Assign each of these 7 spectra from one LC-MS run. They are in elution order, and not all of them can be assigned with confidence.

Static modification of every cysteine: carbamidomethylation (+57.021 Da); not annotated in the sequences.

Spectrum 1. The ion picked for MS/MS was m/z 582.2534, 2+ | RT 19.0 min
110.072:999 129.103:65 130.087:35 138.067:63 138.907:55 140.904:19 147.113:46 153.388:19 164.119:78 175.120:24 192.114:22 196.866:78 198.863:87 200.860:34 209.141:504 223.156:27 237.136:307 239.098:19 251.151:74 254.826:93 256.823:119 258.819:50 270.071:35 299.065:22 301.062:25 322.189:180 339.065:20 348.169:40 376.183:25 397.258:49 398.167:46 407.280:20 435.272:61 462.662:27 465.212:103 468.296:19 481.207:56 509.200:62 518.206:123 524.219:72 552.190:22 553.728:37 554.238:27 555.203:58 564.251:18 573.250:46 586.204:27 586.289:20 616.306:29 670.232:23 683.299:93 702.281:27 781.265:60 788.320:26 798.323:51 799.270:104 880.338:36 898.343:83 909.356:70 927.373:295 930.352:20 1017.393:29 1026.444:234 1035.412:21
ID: HVEDAVDNDK, carrying a sodium ion in place of a proton (+21.982 Da) at an undetermined site
P(correct): 90%
Not ruled out: n/a
Measured neutral mass: 1162.492 Da
Ions assigned:
110.072 999 imm H
129.103 65 y_1-H2O
130.087 35 y_1-NH3
138.067 63 none
138.907 55 none
140.904 19 none
147.113 46 y_1
153.388 19 none
164.119 78 none
175.120 24 none
192.114 22 none
196.866 78 none
198.863 87 none
200.860 34 none
209.141 504 a_2
223.156 27 none
237.136 307 b_2
239.098 19 none
251.151 74 none
254.826 93 none
256.823 119 none
258.819 50 none
270.071 35 none
299.065 22 none
301.062 25 none
322.189 180 none
339.065 20 none
348.169 40 b_3-H2O
376.183 25 y_3
397.258 49 none
398.167 46 none
407.280 20 none
435.272 61 none
462.662 27 none
465.212 103 none
468.296 19 none
481.207 56 b_4
509.200 62 b_9++
518.206 123 none
524.219 72 none
552.190 22 none
553.728 37 none
554.238 27 none
555.203 58 none
564.251 18 none
573.250 46 p-H2O++
586.204 27 none
586.289 20 none
616.306 29 none
670.232 23 none
683.299 93 y_6
702.281 27 none
781.265 60 none
788.320 26 b_7
798.323 51 y_7
799.270 104 none
880.338 36 none
898.343 83 none
909.356 70 y_8-H2O
927.373 295 y_8
930.352 20 none
1017.393 29 b_9
1026.444 234 y_9
1035.412 21 none

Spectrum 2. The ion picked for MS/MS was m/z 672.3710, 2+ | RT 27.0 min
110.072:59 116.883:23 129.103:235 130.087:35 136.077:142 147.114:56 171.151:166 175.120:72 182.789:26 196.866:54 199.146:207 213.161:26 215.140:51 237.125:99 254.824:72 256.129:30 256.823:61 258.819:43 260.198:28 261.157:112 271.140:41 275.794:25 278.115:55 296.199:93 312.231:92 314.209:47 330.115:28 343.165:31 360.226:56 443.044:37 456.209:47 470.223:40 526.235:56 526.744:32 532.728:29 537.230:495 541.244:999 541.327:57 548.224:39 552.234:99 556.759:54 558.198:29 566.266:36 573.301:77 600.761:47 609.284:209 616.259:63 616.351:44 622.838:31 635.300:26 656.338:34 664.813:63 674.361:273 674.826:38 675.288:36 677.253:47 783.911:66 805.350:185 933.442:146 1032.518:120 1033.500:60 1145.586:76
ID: VVIVKPHDEGTK with a sodium ion in place of a proton (+21.982 Da); the site is not settled
P(correct): 90%
Not ruled out: n/a
Measured neutral mass: 1342.727 Da
Ions assigned:
110.072 59 imm H
116.883 23 none
129.103 235 y_1-H2O
130.087 35 y_1-NH3
136.077 142 none
147.114 56 y_1
171.151 166 a_2
175.120 72 none
182.789 26 none
196.866 54 none
199.146 207 b_2
213.161 26 none
215.140 51 none
237.125 99 none
254.824 72 none
256.129 30 none
256.823 61 none
258.819 43 none
260.198 28 none
261.157 112 none
271.140 41 none
275.794 25 none
278.115 55 none
296.199 93 none
312.231 92 b_3
314.209 47 none
330.115 28 none
343.165 31 none
360.226 56 none
443.044 37 none
456.209 47 y_4
470.223 40 none
526.235 56 none
526.744 32 none
532.728 29 none
537.230 495 none
541.244 999 none
541.327 57 none
548.224 39 none
552.234 99 none
556.759 54 none
558.198 29 internal PHDE[Cation:Na]G
566.266 36 none
573.301 77 y_10++
600.761 47 none
609.284 209 none
616.259 63 none
616.351 44 none
622.838 31 y_11++
635.300 26 none
656.338 34 none
664.813 63 none
674.361 273 none
674.826 38 none
675.288 36 none
677.253 47 none
783.911 66 none
805.350 185 y_7
933.442 146 y_8
1032.518 120 y_9
1033.500 60 none
1145.586 76 y_10

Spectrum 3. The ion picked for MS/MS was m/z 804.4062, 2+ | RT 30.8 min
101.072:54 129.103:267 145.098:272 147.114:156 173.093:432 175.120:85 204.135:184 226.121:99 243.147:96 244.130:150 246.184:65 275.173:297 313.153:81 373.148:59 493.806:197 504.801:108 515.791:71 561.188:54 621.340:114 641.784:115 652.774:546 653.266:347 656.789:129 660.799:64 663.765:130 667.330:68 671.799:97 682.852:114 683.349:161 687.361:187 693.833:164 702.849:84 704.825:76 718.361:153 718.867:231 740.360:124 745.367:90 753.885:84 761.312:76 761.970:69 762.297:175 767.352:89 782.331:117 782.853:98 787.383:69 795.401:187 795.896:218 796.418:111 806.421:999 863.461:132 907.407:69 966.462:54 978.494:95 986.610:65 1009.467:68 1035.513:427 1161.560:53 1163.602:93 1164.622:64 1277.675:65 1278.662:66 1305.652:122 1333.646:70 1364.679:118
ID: TAASNKGDIEAGPVAGK plus a sodium ion in place of a proton (+21.982 Da), site not determined
P(correct): 90%
Not ruled out: n/a
Measured neutral mass: 1606.798 Da
Ions assigned:
101.072 54 none
129.103 267 y_1-H2O
145.098 272 a_2
147.114 156 y_1
173.093 432 b_2
175.120 85 none
204.135 184 y_2
226.121 99 b_3-H2O
243.147 96 internal NK
244.130 150 b_3
246.184 65 none
275.173 297 y_3
313.153 81 b_4-H2O
373.148 59 none
493.806 197 none
504.801 108 none
515.791 71 none
561.188 54 none
621.340 114 none
641.784 115 none
652.774 546 none
653.266 347 none
656.789 129 none
660.799 64 none
663.765 130 none
667.330 68 b_14++
671.799 97 none
682.852 114 y_14++
683.349 161 y_14++ iso1
687.361 187 none
693.833 164 b_15-H2O++
702.849 84 b_15++
704.825 76 none
718.361 153 y_15++
718.867 231 y_15++ iso1
740.360 124 none
745.367 90 y_16-NH3++
753.885 84 y_16++
761.312 76 none
761.970 69 none
762.297 175 none
767.352 89 none
782.331 117 none
782.853 98 none
787.383 69 none
795.401 187 p-H2O++
795.896 218 p-NH3++
796.418 111 none
806.421 999 none
863.461 132 y_9
907.407 69 none
966.462 54 none
978.494 95 y_10
986.610 65 none
1009.467 68 b_10
1035.513 427 y_11
1161.560 53 none
1163.602 93 y_12
1164.622 64 none
1277.675 65 none
1278.662 66 none
1305.652 122 a_14
1333.646 70 b_14
1364.679 118 y_14

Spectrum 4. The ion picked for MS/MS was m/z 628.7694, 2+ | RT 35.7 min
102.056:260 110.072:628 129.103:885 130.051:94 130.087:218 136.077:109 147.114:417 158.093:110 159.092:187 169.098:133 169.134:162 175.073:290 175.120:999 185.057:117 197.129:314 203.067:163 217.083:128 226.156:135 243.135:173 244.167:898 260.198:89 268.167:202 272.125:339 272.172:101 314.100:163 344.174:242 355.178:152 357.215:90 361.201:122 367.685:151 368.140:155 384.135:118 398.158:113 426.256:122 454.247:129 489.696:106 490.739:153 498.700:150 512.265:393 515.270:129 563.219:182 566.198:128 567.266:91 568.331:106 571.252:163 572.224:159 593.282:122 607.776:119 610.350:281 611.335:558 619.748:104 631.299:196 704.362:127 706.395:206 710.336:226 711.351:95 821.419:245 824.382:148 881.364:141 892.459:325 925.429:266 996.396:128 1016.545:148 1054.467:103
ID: unidentified
Measured neutral mass: 1255.524 Da

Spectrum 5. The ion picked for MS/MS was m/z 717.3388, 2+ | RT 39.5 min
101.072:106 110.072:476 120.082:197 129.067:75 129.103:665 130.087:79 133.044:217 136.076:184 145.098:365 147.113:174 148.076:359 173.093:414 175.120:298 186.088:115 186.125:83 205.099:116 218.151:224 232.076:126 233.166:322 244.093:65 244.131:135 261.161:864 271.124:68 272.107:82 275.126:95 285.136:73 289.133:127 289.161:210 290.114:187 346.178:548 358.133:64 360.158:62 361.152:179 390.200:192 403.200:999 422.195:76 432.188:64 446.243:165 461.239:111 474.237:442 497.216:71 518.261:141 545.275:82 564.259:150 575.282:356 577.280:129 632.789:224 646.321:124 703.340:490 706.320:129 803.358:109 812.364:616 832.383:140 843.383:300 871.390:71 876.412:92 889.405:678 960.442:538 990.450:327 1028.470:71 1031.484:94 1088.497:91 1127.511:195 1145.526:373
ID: no peptide assigned
Measured neutral mass: 1432.663 Da

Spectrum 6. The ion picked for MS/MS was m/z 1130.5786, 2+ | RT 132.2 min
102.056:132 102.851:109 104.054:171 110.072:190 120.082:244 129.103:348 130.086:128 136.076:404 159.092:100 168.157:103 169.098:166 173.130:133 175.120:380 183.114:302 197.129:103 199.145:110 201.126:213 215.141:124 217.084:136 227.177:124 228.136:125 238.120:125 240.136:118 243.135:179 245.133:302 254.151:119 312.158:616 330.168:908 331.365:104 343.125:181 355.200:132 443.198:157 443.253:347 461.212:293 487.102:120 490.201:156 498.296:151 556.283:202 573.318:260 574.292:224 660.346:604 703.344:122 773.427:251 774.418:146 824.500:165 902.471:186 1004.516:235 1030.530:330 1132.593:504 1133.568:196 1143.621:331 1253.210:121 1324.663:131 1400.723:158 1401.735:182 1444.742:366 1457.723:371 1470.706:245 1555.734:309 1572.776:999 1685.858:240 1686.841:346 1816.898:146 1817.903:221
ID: ISELMIN[Deamidated]GQELQEISGNLNR with an M+1 precursor
P(correct): 90%
Not ruled out: n/a
Matched intensity: 63%
Backbone bonds with an ion: 14 of 19
Measured neutral mass: 2259.143 Da (M+1 peak)
Residues the ladder does not order: I1-S2, Q9-E10, G16-N19
Ions assigned:
102.056 132 imm E
102.851 109 none
104.054 171 imm M
110.072 190 none
120.082 244 none
129.103 348 none
130.086 128 none
136.076 404 none
159.092 100 none
168.157 103 none
169.098 166 none
173.130 133 a_2
175.120 380 y_1
183.114 302 b_2-H2O
197.129 103 none
199.145 110 none
201.126 213 b_2
215.141 124 internal EL-CO
217.084 136 internal SE
227.177 124 none
228.136 125 internal NL
238.120 125 none
240.136 118 none
243.135 179 internal EL
245.133 302 internal LM
254.151 119 none
312.158 616 b_3-H2O
330.168 908 b_3
331.365 104 none
343.125 181 none
355.200 132 none
443.198 157 none
443.253 347 b_4
461.212 293 internal SELM
487.102 120 none
490.201 156 none
498.296 151 none
556.283 202 b_5-H2O
573.318 260 y_5
574.292 224 b_5
660.346 604 y_6
703.344 122 none
773.427 251 y_7
774.418 146 none
824.500 165 none
902.471 186 y_8
1004.516 235 none
1030.530 330 y_9
1132.593 504 none
1133.568 196 none
1143.621 331 y_10
1253.210 121 none
1324.663 131 none
1400.723 158 y_12
1401.735 182 y_12 iso1
1444.742 366 none
1457.723 371 y_13
1470.706 245 none
1555.734 309 y_14-NH3
1572.776 999 y_14
1685.858 240 y_15
1686.841 346 b_15
1816.898 146 y_16
1817.903 221 y_16 iso1

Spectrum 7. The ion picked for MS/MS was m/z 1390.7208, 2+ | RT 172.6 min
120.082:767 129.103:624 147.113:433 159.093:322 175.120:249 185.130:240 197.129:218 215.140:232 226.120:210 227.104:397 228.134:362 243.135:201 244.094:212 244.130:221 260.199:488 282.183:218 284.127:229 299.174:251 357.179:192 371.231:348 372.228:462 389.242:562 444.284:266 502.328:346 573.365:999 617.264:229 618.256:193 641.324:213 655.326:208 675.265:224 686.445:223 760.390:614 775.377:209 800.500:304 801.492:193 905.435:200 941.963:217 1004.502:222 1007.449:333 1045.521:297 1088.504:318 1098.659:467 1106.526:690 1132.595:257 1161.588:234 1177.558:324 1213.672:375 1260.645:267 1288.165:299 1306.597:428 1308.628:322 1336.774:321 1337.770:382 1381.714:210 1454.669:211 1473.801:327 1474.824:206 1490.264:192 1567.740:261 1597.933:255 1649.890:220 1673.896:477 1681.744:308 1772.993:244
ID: GFGPEEFDKVAEFIDQAVNIAIELK with an M+1 precursor
P(correct): 99%
Not ruled out: n/a
Matched intensity: 65%
Backbone bonds with an ion: 16 of 24
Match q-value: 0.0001
Measured neutral mass: 2779.427 Da (M+1 peak)
Residues the ladder does not order: G1-F2, G3-E6, F7-K9, F13-I14, A17-V18
Ions assigned:
120.082 767 imm F
129.103 624 y_1-H2O
147.113 433 y_1
159.093 322 none
175.120 249 none
185.130 240 internal IA
197.129 218 none
215.140 232 internal IE-CO
226.120 210 none
227.104 397 internal PE
228.134 362 internal NI
243.135 201 internal IE
244.094 212 internal DQ
244.130 221 internal DK
260.199 488 y_2
282.183 218 none
284.127 229 internal GPE
299.174 251 internal QAV
357.179 192 internal IDQ
371.231 348 y_3-H2O
372.228 462 none
389.242 562 y_3
444.284 266 none
502.328 346 y_4
573.365 999 y_5
617.264 229 b_6
618.256 193 none
641.324 213 none
655.326 208 none
675.265 224 none
686.445 223 y_6
760.390 614 none
775.377 209 b_14-NH3++
800.500 304 y_7
801.492 193 none
905.435 200 b_16++
941.963 217 none
1004.502 222 none
1007.449 333 b_9
1045.521 297 none
1088.504 318 b_10-H2O
1098.659 467 y_10
1106.526 690 b_10
1132.595 257 none
1161.588 234 none
1177.558 324 b_11
1213.672 375 y_11
1260.645 267 b_23++
1288.165 299 y_23++
1306.597 428 b_12
1308.628 322 b_24-NH3++
1336.774 321 none
1337.770 382 none
1381.714 210 p-NH3++
1454.669 211 none
1473.801 327 none
1474.824 206 none
1490.264 192 none
1567.740 261 none
1597.933 255 none
1649.890 220 none
1673.896 477 y_15
1681.744 308 b_15
1772.993 244 y_16

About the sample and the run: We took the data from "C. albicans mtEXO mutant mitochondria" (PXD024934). The sample under study is from Candida albicans. Isolated mitochondria; filter-aided sample preparation with trypsin digestion on 30 kDa spin filters; LC-MS/MS on an LTQ Orbitrap Elite. The sample: material: isolated mitochondria; extract: FASP trypsin digest. Cleavage enzyme: trypsin. Fragmentation: HCD; instrument: LTQ Orbitrap Elite.